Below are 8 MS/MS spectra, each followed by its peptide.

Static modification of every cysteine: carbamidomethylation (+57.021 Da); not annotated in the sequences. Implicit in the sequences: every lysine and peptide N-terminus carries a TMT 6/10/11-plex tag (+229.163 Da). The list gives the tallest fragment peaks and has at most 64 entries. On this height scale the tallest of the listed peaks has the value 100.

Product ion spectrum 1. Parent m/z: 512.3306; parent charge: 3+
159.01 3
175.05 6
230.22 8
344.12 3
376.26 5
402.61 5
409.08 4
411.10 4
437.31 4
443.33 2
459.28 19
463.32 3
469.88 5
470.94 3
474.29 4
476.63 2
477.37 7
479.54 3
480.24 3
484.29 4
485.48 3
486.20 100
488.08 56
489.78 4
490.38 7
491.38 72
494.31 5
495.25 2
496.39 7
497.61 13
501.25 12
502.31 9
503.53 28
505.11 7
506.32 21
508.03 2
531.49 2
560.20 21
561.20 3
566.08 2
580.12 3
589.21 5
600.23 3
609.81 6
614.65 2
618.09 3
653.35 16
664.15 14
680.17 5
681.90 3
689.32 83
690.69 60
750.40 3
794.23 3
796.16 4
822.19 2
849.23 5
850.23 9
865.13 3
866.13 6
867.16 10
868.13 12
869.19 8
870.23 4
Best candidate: SSTLKPSK - almost certain
Peak labels: 463.32 [y(2)]; 560.20 [y(3)]; 459.28 [y(4)(2+)]; 488.08 [b(5)(2+)]; 477.37 [a(3)]; 506.32 [prec-H2O(3+)]; 561.20 [y(3) M+1]

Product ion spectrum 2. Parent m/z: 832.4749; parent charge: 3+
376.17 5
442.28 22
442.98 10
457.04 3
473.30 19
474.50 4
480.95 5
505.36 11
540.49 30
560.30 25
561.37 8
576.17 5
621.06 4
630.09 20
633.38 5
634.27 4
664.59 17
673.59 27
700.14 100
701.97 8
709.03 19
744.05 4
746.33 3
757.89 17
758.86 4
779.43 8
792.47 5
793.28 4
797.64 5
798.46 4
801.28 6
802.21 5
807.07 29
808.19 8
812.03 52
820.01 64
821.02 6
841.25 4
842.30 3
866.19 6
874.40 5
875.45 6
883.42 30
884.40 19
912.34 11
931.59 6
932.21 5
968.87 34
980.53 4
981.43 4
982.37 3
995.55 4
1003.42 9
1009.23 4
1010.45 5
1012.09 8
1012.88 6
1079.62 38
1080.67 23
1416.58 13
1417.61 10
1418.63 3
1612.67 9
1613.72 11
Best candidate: ELSESVQQQSAPVPLISPK - almost certain
Peak labels: 376.17 [y(1)]; 473.30 [y(2)]; 560.30 [y(3)]; 883.42 [y(6)]; 442.28 [y(6)(2+)]; 1079.62 [y(8)]; 540.49 [y(8)(2+)]; 874.40 [b(6)]; 630.09 [b(9)(2+)]; 1416.58 [b(11)]; 709.03 [b(11)(2+)]; 757.89 [b(12)(2+)]; 1612.67 [b(13)]; 807.07 [b(13)(2+)]; 912.34 [b(15)(2+)]; 1012.09 [b(17)(2+)]; 664.59 [b(10)-H2O(2+)]; 700.14 [b(11)-H2O(2+)]; 673.59 [b(10)(2+) or y(4)]; 968.87 [y(16)(2+) or b(16)(2+)]; 561.37 [y(3) M+1]; 884.40 [y(6) M+1]; 1080.67 [y(8) M+1]; 1417.61 [b(11) M+1]

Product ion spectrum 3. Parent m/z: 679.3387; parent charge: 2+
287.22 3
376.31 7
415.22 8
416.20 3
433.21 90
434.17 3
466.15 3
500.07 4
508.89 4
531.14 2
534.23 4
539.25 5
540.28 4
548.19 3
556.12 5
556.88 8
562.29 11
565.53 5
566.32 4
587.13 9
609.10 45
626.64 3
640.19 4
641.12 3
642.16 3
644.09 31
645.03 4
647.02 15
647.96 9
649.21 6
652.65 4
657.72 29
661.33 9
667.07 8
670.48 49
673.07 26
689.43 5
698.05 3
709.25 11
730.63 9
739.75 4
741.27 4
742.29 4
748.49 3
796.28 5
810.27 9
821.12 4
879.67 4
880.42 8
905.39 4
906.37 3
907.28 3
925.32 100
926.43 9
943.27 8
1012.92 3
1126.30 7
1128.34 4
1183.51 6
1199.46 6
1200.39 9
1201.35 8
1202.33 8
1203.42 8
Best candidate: GQFFTDSNGR - almost certain
Peak labels: 433.21 [y(4)]; 548.19 [y(5)]; 796.28 [y(7)]; 943.27 [y(8)]; 415.22 [b(2)]; 562.29 [b(3)]; 709.25 [b(4)]; 810.27 [b(5)]; 925.32 [b(6)]; 1183.51 [b(9)]; 531.14 [y(5)-NH3]; 907.28 [b(6)-H2O]; 534.23 [a(3)]; 670.48 [prec-H2O(2+)]; 416.20 [b(2) M+1]; 434.17 [y(4) M+1]; 926.43 [b(6) M+1]

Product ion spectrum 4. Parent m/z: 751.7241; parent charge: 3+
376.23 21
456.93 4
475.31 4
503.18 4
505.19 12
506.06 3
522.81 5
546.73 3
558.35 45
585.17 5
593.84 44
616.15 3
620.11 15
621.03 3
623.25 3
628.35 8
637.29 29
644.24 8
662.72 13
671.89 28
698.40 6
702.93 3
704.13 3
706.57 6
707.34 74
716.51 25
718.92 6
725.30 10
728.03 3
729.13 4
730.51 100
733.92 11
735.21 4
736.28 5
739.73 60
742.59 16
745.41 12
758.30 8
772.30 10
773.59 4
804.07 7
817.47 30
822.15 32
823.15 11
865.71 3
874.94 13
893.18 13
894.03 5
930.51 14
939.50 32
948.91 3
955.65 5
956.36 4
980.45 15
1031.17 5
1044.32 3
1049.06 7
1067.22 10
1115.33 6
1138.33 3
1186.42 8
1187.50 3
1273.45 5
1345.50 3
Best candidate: LSTIQSANAASSADSDEK - almost certain
Peak labels: 376.23 [y(1)]; 505.19 [y(2)]; 620.11 [y(3)]; 707.34 [y(4)]; 822.15 [y(5)]; 893.18 [y(6)]; 980.45 [y(7)]; 1067.22 [y(8)]; 1138.33 [y(9)]; 662.72 [y(11)(2+)]; 644.24 [b(4)]; 772.30 [b(5)]; 930.51 [b(7)]; 1044.32 [b(8)]; 1115.33 [b(9)]; 558.35 [b(9)(2+)]; 1186.42 [b(10)]; 593.84 [b(10)(2+)]; 1273.45 [b(11)]; 637.29 [b(11)(2+)]; 716.51 [b(13)(2+)]; 817.47 [b(15)(2+)]; 874.94 [b(16)(2+)]; 939.50 [b(17)(2+)]; 628.35 [b(11)-H2O(2+)]; 671.89 [b(12)-H2O(2+)]; 503.18 [a(3)]; 506.06 [y(2) M+1]; 621.03 [y(3) M+1]; 823.15 [y(5) M+1]; 894.03 [y(6) M+1]; 1187.50 [b(10) M+1]

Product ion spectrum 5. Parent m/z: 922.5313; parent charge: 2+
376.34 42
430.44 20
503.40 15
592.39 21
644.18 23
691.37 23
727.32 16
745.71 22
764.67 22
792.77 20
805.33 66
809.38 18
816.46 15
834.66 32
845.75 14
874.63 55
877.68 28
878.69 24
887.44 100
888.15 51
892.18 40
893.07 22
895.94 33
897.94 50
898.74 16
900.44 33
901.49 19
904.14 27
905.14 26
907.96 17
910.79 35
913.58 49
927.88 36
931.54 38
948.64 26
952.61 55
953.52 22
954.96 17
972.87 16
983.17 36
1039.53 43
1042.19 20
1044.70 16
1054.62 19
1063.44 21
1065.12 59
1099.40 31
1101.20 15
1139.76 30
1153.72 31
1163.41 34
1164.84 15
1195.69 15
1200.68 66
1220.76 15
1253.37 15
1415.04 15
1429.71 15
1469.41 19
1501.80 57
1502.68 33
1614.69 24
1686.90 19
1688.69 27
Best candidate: ISTLTFFNVSEK - almost certain
Peak labels: 376.34 [y(1)]; 592.39 [y(3)]; 691.37 [y(4)]; 805.33 [y(5)]; 952.61 [y(6)]; 1099.40 [y(7)]; 1200.68 [y(8)]; 1501.80 [y(11)]; 430.44 [b(2)]; 644.18 [b(4)]; 1039.53 [b(7)]; 1153.72 [b(8)]; 727.32 [b(5)-H2O]; 503.40 [a(3)]; 913.58 [prec-H2O(2+)]; 953.52 [y(6) M+1]; 1502.68 [y(11) M+1]

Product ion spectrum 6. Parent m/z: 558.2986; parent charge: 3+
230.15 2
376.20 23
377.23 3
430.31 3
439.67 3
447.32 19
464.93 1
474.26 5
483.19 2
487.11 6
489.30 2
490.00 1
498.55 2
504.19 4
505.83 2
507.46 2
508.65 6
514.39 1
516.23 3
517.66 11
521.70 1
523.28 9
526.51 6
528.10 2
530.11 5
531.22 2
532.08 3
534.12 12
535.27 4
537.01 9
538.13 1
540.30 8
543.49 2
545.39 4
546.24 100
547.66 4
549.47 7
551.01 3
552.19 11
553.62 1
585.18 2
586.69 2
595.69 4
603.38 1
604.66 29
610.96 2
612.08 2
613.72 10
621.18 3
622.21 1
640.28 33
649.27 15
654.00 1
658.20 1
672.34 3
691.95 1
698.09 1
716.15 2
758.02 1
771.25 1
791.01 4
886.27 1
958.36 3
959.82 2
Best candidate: TMETVSSSSSAK - almost certain
Peak labels: 376.20 [y(1)]; 447.32 [y(2)]; 534.12 [y(3)]; 621.18 [y(4)]; 439.67 [b(6)(2+)]; 613.72 [b(10)(2+)]; 649.27 [b(11)(2+)]; 516.23 [y(3)-H2O]; 474.26 [b(7)-H2O(2+)]; 517.66 [b(8)-H2O(2+)]; 604.66 [b(10)-H2O(2+)]; 640.28 [b(11)-H2O(2+)]; 552.19 [prec-H2O(3+)]; 377.23 [y(1) M+1]; 535.27 [y(3) M+1]; 622.21 [y(4) M+1]

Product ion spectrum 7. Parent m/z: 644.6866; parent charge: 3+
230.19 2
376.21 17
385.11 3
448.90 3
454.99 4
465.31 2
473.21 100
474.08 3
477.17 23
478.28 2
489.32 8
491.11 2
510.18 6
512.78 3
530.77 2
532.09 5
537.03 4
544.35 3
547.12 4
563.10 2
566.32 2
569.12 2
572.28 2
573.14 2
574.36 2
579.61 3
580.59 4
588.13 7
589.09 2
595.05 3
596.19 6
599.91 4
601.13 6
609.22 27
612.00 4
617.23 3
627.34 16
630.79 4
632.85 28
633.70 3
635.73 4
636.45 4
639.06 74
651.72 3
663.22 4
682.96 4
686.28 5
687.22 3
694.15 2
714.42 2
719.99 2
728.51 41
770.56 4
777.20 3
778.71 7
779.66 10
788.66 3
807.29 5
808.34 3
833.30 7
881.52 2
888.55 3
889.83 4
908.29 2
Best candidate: GFFLITSCNWTK - almost certain
Peak labels: 376.21 [y(1)]; 477.17 [y(2)]; 663.22 [y(3)]; 694.15 [b(4)]; 807.29 [b(5)]; 908.29 [b(6)]; 728.51 [b(10)(2+)]; 478.28 [y(2) M+1]; 808.34 [b(5) M+1]

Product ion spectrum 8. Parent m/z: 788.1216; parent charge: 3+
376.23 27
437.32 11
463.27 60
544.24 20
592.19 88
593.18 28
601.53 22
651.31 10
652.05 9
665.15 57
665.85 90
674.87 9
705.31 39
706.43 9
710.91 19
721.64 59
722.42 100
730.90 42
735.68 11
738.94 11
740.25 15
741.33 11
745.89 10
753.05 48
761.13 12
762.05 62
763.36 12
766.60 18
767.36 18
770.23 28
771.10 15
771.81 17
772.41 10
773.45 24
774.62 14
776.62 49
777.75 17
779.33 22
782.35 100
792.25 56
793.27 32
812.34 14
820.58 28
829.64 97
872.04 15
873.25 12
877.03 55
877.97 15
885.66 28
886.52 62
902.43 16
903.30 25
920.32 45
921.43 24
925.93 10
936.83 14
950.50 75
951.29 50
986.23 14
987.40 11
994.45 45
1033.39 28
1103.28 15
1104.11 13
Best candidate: RPTAAFISQQLQSLESK - almost certain
Peak labels: 376.23 [y(1)]; 463.27 [y(2)]; 592.19 [y(3)]; 705.31 [y(4)]; 792.25 [y(5)]; 920.32 [y(6)]; 1033.39 [y(7)]; 437.32 [b(6)(2+)]; 601.53 [b(9)(2+)]; 665.85 [b(10)(2+)]; 721.64 [b(11)(2+)]; 829.64 [b(13)(2+)]; 950.50 [b(15)(2+)]; 994.45 [b(16)(2+)]; 902.43 [y(6)-H2O]; 903.30 [y(6)-NH3]; 782.35 [prec-H2O(3+)]; 593.18 [y(3) M+1]; 706.43 [y(4) M+1]; 793.27 [y(5) M+1]; 921.43 [y(6) M+1]

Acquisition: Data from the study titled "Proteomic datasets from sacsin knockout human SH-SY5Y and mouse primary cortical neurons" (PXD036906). Organism of origin: Mus musculus. Lysates acetone precipitated, reduced, alkylated, trypsin digested, TMT labelled and mixed, high pH reversed-phase fractionated into 24 concatenated fractions; nanoLC C18 on Orbitrap Fusion Lumos in SPS-MS3 mode. The digest was prepared with trypsin. Precursors were fragmented using CID. MS2 resolution: low (0.5 m/z tolerance).